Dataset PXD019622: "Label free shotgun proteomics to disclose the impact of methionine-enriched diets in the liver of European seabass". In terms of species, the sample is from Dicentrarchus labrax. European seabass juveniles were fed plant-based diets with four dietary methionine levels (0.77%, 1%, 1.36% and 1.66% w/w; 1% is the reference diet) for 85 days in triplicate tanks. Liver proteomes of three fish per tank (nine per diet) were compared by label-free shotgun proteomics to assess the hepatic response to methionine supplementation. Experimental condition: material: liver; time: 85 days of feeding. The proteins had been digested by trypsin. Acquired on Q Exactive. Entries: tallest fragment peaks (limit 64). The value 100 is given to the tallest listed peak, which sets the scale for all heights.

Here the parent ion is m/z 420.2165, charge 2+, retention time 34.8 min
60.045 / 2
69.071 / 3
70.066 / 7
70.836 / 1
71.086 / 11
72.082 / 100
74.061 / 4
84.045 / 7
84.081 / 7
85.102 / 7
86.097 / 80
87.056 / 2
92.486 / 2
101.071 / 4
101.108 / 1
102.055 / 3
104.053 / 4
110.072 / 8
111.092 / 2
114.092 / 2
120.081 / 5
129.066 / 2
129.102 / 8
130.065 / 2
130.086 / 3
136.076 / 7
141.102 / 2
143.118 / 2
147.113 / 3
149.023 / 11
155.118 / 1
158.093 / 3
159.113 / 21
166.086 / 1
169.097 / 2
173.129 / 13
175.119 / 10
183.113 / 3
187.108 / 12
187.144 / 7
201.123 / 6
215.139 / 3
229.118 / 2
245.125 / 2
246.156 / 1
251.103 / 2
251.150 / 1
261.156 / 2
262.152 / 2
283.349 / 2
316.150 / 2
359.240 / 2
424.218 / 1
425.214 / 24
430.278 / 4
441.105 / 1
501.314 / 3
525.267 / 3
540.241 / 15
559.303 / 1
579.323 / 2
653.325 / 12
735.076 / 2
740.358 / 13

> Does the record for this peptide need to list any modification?
No, none to report.

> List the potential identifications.
1) VSLDYSR (99%)

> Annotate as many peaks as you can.
60.05 imm S; 72.08 imm V; 86.10 imm L/I; 136.08 imm Y; 158.09 y1-NH3; 159.11 a2; 169.10 b2-H2O; 173.13 int. SL-CO; 175.12 y1; 183.11 int. SL-H2O; 187.11 b2; 201.12 int. SL; 229.12 int. LD; 245.13 y2-NH3; 251.10 int. YS; 262.15 y2; 316.15 int. SLD; 425.21 y3; 540.24 y4; 653.33 y5; 740.36 y6